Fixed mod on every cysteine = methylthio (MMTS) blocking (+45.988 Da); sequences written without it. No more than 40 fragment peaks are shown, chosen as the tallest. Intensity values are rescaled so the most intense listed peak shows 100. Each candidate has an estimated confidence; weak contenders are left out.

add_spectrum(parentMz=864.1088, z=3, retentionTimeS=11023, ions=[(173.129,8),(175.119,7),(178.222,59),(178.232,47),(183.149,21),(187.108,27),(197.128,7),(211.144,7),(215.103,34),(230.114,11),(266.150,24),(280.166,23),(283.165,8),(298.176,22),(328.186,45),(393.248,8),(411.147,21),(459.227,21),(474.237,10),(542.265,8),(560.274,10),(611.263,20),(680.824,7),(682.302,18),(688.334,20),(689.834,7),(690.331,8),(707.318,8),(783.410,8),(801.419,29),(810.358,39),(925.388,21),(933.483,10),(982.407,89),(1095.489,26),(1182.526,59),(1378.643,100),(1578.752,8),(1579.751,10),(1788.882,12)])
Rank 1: GVLM(+15.99)TQSPLSLPVRLGDQASISCR
Certainty: probable
PTMs: oxidation on M4
Monoisotopic mass: 2589.3077 Da
Error: -1.2 ppm
Cleavages seen: 8 of 23
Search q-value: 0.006
From protein: Anti-HIV fusion peptide monocolonal anitbody light chain vFP7.04 (A0A2S0DFI8)
Position in protein: 1-24
Residues whose order the peaks leave open: G1-R14, S20-I21, S22-C23
Peak labels: 175.119 y1; 280.166 int(SPL-18); 298.176 int(SPL); 411.147 y3; 611.263 y5; 682.302 y6; 810.358 y7; 925.388 y8; 982.407 y9; 1095.489 y10

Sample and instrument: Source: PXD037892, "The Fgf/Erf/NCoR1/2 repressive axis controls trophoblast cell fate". Origin (species): Mus musculus. Conditions of this sample: strain: TSGFP trophoblast stem cell line; material: trophoblast stem cells; genotype: Tbl1x-3xFlag overexpression; treatment: PD0325901; dose: 3 µM; extract: anti-FLAG co-immunoprecipitation of nuclear extract, on-bead digest; method: Orbitrap Fusion Lumos. The peptides come from proteins digested with trypsin. MS/MS fragmentation: HCD.